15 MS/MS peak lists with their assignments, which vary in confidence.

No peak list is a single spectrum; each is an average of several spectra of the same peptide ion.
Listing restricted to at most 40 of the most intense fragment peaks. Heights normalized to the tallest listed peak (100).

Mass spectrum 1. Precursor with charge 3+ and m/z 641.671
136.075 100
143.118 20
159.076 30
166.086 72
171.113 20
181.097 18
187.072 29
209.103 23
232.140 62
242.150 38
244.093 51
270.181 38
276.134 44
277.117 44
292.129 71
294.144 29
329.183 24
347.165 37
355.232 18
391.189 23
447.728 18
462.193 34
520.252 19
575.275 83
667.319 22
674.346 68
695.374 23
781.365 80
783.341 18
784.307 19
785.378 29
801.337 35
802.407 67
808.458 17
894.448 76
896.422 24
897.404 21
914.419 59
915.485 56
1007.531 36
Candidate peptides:
  AHPDVFN(+0.98)ILLQVLDDGR (confidence 85%)
  AHPDVFNILLQ(+0.98)VLDDGR (confidence 10%)
These differ only in where the modification sits.
Peaks accounted for, taking the likeliest candidate: {"232.14": "y(2)", "347.17": "y(3)", "462.19": "y(4)", "575.28": "y(5)", "674.35": "y(6)", "802.41": "y(7)", "915.49": "y(8)", "209.10": "b(2)", "520.25": "b(5)", "667.32": "b(6)", "785.38": "y(7)-17", "355.23": "internal LLQ"}

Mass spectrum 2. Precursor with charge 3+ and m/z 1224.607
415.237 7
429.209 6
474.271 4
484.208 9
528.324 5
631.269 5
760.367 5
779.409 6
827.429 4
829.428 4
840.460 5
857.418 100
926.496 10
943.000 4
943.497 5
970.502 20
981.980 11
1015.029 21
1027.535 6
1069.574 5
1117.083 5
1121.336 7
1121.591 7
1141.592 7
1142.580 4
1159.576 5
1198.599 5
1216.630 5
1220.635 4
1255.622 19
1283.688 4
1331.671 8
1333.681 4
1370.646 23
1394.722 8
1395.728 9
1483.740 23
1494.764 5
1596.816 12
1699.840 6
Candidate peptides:
  AGAGTDSAIDSLKPYLETGDIIIDGGNTFFQDTIR (confidence 90%)
Peaks accounted for: {"779.41": "y(6)", "926.50": "y(7)", "1027.54": "y(8)", "1141.59": "y(9)", "1198.60": "y(10)", "1255.62": "y(11)", "1370.65": "y(12)", "1483.74": "y(13)", "1596.82": "y(14)", "631.27": "b(8)", "981.98": "b(20)^2", "1699.84": "y(31)-17^2", "1142.58": "y(9)+i"}

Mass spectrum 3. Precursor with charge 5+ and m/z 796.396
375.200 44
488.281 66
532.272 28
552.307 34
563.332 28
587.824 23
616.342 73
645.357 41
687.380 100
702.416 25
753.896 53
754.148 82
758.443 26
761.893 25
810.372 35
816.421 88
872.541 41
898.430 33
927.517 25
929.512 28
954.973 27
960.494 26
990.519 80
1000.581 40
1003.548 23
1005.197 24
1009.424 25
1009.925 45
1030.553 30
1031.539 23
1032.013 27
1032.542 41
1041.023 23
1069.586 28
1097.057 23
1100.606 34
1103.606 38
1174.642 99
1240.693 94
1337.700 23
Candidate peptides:
  AIQLHPLVC(+57.02)AAYN(+0.98)ADFDGDQMAVHVPLTLEAQLEAR (confidence 90%)
Peaks accounted for: {"375.20": "y(3)", "488.28": "y(4)", "616.34": "y(5)", "687.38": "y(6)", "816.42": "y(7)", "929.51": "y(8)", "1030.55": "y(9)", "1240.69": "y(11)", "1097.06": "y(20)^2", "563.33": "b(5)", "872.54": "b(8)", "1103.61": "b(10)", "552.31": "b(10)^2", "1174.64": "b(11)", "587.82": "b(11)^2", "1337.70": "b(12)"}

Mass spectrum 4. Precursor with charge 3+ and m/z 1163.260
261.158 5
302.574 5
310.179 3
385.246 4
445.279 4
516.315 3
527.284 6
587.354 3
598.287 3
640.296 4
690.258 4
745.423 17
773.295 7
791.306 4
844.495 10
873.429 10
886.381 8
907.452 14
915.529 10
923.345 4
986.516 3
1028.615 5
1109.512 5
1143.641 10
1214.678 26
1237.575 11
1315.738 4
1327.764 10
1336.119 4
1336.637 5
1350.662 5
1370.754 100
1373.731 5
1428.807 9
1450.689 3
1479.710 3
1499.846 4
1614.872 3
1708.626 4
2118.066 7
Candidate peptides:
  AKDAGYTAVISHRSGETEDATIADLAVGTAAGQIK (confidence 90%)
Peaks accounted for: {"445.28": "y(4)", "516.32": "y(5)", "587.35": "y(6)", "745.42": "y(8)", "844.50": "y(9)", "915.53": "y(10)", "1028.62": "y(11)", "1143.64": "y(12)", "1214.68": "y(13)", "1327.76": "y(14)", "1428.81": "y(15)", "1499.85": "y(16)", "1614.87": "y(17)", "2118.07": "y(22)", "385.25": "internal TAVI"}

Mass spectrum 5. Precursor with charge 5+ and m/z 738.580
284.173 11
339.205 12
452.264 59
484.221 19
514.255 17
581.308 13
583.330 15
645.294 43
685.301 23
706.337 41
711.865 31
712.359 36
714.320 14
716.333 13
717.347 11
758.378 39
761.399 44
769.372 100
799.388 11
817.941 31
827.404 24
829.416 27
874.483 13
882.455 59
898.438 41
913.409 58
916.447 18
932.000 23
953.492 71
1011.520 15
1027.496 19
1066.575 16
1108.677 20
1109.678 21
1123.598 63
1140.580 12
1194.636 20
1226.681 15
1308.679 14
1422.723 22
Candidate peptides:
  AAIEEMLASLPAEWSNIDILVNNAGLALGMEPAHK (confidence 99%)
Peaks accounted for: {"284.17": "y(2)", "452.26": "y(4)", "581.31": "y(5)", "769.37": "y(7)", "882.46": "y(8)", "953.49": "y(9)", "1066.58": "y(10)", "1123.60": "y(11)", "1194.64": "y(12)", "1308.68": "y(13)", "1422.72": "y(14)", "711.87": "y(14)^2", "761.40": "y(15)^2", "817.94": "y(16)^2", "874.48": "y(17)^2", "583.33": "y(17)^3", "932.00": "y(18)^2", "514.26": "b(5)", "645.29": "b(6)", "758.38": "b(7)", "829.42": "b(8)", "916.45": "b(9)", "898.44": "b(9)-18", "1011.52": "b(10)-18", "484.22": "internal PAEW", "685.30": "internal PAEWSN", "712.36": "y(14)^2+i"}

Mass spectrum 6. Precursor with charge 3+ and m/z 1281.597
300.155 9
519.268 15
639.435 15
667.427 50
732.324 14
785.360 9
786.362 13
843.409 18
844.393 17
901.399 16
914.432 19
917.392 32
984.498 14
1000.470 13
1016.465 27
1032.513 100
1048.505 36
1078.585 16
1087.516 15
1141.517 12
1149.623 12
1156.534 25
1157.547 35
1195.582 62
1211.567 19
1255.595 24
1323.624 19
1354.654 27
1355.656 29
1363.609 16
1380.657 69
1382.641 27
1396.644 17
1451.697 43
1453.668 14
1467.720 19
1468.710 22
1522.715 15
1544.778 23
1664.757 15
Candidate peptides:
  AEVM(+15.99)DVAN(+0.98)AVLDGTDAVMLSAETAAGQYPSETVAAMAR (confidence 55%)
  none of these (confidence 45%)
Peaks accounted for: {"519.27": "y(5)", "1032.51": "y(10)", "1195.58": "y(11)", "1323.62": "y(12)", "1380.66": "y(13)", "1451.70": "y(14)", "1522.72": "y(15)", "300.16": "b(3)", "732.32": "b(7)", "1363.61": "y(13)-17", "1211.57": "y(24)-18^2"}

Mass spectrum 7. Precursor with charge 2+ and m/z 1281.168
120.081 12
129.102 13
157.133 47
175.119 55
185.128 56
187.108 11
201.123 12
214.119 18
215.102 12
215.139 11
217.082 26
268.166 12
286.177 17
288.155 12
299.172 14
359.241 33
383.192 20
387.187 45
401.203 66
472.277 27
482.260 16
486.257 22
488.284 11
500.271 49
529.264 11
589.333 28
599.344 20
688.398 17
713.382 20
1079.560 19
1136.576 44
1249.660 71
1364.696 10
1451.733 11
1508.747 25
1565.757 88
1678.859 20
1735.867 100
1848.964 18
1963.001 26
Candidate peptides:
  AITDVVNIGIGGSDLGPYMVTEALR (confidence 99%)
Peaks accounted for: {"175.12": "y(1)", "359.24": "y(3)", "488.28": "y(4)", "589.33": "y(5)", "688.40": "y(6)", "1079.56": "y(9)", "1136.58": "y(10)", "1249.66": "y(11)", "1364.70": "y(12)", "1451.73": "y(13)", "1508.75": "y(14)", "1565.76": "y(15)", "1678.86": "y(16)", "1735.87": "y(17)", "1848.96": "y(18)", "1963.00": "y(19)", "185.13": "b(2)", "286.18": "b(3)", "401.20": "b(4)", "500.27": "b(5)", "599.34": "b(6)", "713.38": "b(7)", "268.17": "b(3)-18", "383.19": "b(4)-18", "482.26": "b(5)-18", "157.13": "a(2)", "472.28": "a(5)", "187.11": "internal DV-28", "201.12": "internal VT", "214.12": "internal VN", "215.10": "internal DV", "215.14": "internal IT", "217.08": "internal TD"}

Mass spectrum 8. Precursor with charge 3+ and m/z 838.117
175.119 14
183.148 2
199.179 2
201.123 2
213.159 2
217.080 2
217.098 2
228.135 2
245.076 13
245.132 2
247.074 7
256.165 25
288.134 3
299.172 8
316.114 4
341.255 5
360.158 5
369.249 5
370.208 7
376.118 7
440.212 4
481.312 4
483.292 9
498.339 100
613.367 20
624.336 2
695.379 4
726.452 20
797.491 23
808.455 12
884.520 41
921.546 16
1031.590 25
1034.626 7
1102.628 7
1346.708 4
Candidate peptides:
  ALAIN(+0.98)PDILLMDEAFSALDPLIR (confidence 99%)
Peaks accounted for: {"175.12": "y(1)", "498.34": "y(4)", "613.37": "y(5)", "726.45": "y(6)", "797.49": "y(7)", "884.52": "y(8)", "1031.59": "y(9)", "1102.63": "y(10)", "256.17": "b(3)", "369.25": "b(4)", "481.31": "y(4)-17", "341.26": "a(4)", "217.08": "internal DE-28", "245.08": "internal DE", "245.13": "internal LM", "247.07": "internal MD", "316.11": "internal DEA", "360.16": "internal LMD", "376.12": "internal MDE"}

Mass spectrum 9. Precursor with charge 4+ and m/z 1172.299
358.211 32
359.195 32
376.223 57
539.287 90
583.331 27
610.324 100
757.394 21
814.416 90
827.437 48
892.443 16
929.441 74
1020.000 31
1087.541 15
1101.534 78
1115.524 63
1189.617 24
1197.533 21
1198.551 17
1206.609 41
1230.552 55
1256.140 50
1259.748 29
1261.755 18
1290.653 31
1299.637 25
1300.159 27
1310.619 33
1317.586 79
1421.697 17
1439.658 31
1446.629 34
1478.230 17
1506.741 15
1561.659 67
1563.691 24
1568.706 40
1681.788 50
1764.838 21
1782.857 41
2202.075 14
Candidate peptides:
  AFTSEEFTHFLEELTKQYPIVSIEDGLDESDWDGFAYQTK (confidence 99%)
Peaks accounted for: {"376.22": "y(3)", "539.29": "y(4)", "610.32": "y(5)", "757.39": "y(6)", "814.42": "y(7)", "929.44": "y(8)", "1115.52": "y(9)", "1230.55": "y(10)", "1317.59": "y(11)", "1446.63": "y(12)", "1561.66": "y(13)", "1197.53": "b(10)", "1310.62": "b(11)", "1439.66": "b(12)", "1568.71": "b(13)", "1681.79": "b(14)", "1020.00": "b(17)^2", "2202.08": "b(18)", "1101.53": "b(18)^2", "1206.61": "b(20)^2", "1256.14": "b(21)^2", "1478.23": "b(25)^2", "1506.74": "b(26)^2", "358.21": "y(3)-18", "359.20": "y(3)-17", "1764.84": "b(15)-18", "1290.65": "b(22)-18^2", "1198.55": "b(10)+i"}

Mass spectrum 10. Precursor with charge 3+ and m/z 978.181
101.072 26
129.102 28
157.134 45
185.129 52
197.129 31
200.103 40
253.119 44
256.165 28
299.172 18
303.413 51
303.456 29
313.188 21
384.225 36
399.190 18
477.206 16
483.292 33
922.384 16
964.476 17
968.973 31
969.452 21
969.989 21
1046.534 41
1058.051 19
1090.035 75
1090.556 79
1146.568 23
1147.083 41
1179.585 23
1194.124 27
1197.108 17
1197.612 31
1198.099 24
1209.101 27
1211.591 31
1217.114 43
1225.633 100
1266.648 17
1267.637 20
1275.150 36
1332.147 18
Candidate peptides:
  AIAQVGTISANSDETVGKLIAEAM(+15.99)DKVGK (confidence 90%)
Peaks accounted for: {"964.48": "y(9)", "1046.53": "y(20)^2", "1090.04": "y(21)^2", "1146.57": "y(22)^2", "1197.11": "y(23)^2", "1225.63": "y(24)^2", "1275.15": "y(25)^2", "185.13": "b(2)", "256.17": "b(3)", "384.23": "b(4)", "483.29": "b(5)", "1194.12": "b(24)^2", "129.10": "y(1)-18", "1058.05": "y(21)-64^2", "1217.11": "y(24)-17^2", "1266.65": "y(25)-17^2", "1211.59": "b(13)-17", "157.13": "a(2)", "200.10": "internal AQ", "299.17": "internal AQV", "313.19": "internal IAQ", "101.07": "Imm-Q", "1147.08": "y(22)^2+i", "1197.61": "y(23)^2+i", "1198.10": "y(23)^2+2i"}

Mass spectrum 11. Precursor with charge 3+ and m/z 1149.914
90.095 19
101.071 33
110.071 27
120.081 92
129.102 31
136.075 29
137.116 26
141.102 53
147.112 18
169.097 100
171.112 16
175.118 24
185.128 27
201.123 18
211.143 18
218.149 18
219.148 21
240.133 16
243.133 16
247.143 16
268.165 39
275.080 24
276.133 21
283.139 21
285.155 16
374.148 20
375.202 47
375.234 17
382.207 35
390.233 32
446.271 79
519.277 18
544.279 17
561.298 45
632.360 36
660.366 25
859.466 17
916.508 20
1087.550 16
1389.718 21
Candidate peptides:
  ALIEDSVSRVDTGSVLVESAGETMNNIVN(+0.98)AVTR (confidence 60%)
  none of these (confidence 40%)
Peaks accounted for: {"175.12": "y(1)", "375.23": "y(3)", "446.27": "y(4)", "561.30": "y(5)", "660.37": "y(6)", "185.13": "b(2)"}

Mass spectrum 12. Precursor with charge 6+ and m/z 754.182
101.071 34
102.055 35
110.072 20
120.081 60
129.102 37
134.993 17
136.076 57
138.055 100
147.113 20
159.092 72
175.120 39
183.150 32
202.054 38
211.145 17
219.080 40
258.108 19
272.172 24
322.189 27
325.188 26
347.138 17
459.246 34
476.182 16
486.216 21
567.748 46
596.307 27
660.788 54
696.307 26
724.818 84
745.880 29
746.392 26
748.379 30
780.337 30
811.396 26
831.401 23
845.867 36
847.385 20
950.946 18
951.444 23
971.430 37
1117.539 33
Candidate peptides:
  AM(+15.99)QEVLQQFAHVKDFVWC(+57.02)QEEPLNQGAWYC(+57.02)SQHHFR (confidence 90%)
Peaks accounted for: {"175.12": "y(1)", "322.19": "y(2)", "459.25": "y(3)", "596.31": "y(4)", "811.40": "y(6)", "971.43": "y(7)", "486.22": "y(7)^2", "567.75": "y(8)^2", "660.79": "y(9)^2", "696.31": "y(10)^2", "724.82": "y(11)^2", "845.87": "y(13)^2", "950.95": "y(15)^2", "219.08": "b(2)", "347.14": "b(3)", "476.18": "b(4)", "1117.54": "b(18)^2", "780.34": "y(12)-17^2", "183.15": "internal PL-28", "211.15": "internal PL", "258.11": "internal QE", "325.19": "internal PLN", "101.07": "Imm-Q", "102.06": "Imm-E", "110.07": "Imm-H", "120.08": "Imm-F", "136.08": "Imm-Y", "159.09": "Imm-W", "951.44": "y(15)^2+i"}

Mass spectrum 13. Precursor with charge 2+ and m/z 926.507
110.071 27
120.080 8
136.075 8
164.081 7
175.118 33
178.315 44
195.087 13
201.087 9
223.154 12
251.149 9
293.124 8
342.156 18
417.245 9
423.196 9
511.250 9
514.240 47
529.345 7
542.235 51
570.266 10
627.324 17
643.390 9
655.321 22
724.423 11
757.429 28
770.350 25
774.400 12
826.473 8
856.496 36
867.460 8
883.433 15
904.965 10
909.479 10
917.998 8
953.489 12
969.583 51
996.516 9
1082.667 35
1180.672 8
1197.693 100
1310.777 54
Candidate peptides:
  AEFGHIDILVNNAGLIR (confidence 99%)
Peaks accounted for: {"175.12": "y(1)", "529.35": "y(5)", "643.39": "y(6)", "757.43": "y(7)", "856.50": "y(8)", "969.58": "y(9)", "1082.67": "y(10)", "1197.69": "y(11)", "1310.78": "y(12)", "724.42": "y(13)^2", "826.47": "y(15)^2", "201.09": "b(2)", "542.24": "b(5)", "655.32": "b(6)", "770.35": "b(7)", "883.43": "b(8)", "996.52": "b(9)", "1180.67": "y(11)-17", "774.40": "b(15)-17^2", "514.24": "a(5)", "627.32": "a(6)", "918.00": "precursor-17^2", "195.09": "internal GH", "223.15": "internal HI-28", "251.15": "internal HI", "342.16": "internal FGH", "423.20": "internal GHID", "110.07": "Imm-H", "120.08": "Imm-F"}

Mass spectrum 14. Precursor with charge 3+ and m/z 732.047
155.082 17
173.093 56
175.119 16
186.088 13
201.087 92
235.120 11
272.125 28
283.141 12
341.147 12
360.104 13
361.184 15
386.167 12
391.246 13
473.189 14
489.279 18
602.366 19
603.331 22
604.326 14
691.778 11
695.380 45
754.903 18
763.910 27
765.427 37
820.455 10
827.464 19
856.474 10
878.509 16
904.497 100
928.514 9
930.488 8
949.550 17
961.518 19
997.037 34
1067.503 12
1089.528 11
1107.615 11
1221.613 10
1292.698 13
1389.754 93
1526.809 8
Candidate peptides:
  AEAN(+0.98)PALHPGQSAAIYLKGER (confidence 99%)
Peaks accounted for: {"175.12": "y(1)", "361.18": "y(3)", "489.28": "y(4)", "602.37": "y(5)", "765.43": "y(6)", "878.51": "y(7)", "949.55": "y(8)", "1107.62": "y(10)", "1292.70": "y(12)", "1389.75": "y(13)", "695.38": "y(13)^2", "1526.81": "y(14)", "763.91": "y(14)^2", "820.46": "y(15)^2", "904.50": "y(17)^2", "201.09": "b(2)", "272.13": "b(3)", "754.90": "y(14)-18^2", "173.09": "a(2)", "155.08": "internal PG", "186.09": "internal GQ", "235.12": "internal HP", "283.14": "internal PGQ"}

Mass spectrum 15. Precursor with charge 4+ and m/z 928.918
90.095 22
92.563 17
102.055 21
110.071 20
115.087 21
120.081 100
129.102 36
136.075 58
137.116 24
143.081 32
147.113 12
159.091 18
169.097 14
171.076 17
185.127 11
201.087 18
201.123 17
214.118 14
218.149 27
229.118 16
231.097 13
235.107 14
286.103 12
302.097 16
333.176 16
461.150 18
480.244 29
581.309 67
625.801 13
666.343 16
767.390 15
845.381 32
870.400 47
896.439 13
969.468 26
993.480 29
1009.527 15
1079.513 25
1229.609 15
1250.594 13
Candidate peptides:
  AAAEGEMKGVLGYTEDDVVSTDFN(+0.98)GEVC(+57.02)TSVFDAK (confidence 90%)
Peaks accounted for: {"147.11": "y(1)", "218.15": "y(2)", "333.18": "y(3)", "480.24": "y(4)", "666.34": "y(6)", "767.39": "y(7)", "143.08": "b(2)", "214.12": "b(3)", "845.38": "b(9)", "129.10": "y(1)-18", "201.12": "y(2)-17", "115.09": "a(2)", "201.09": "internal AE", "229.12": "internal EV", "231.10": "internal TE", "302.10": "internal N(+0.98)GE", "461.15": "internal TEDD", "102.06": "Imm-E", "120.08": "Imm-F", "136.08": "Imm-Y"}

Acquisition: In terms of species, the sample is from Escherichia coli. Spectra were acquired by HCD fragmentation.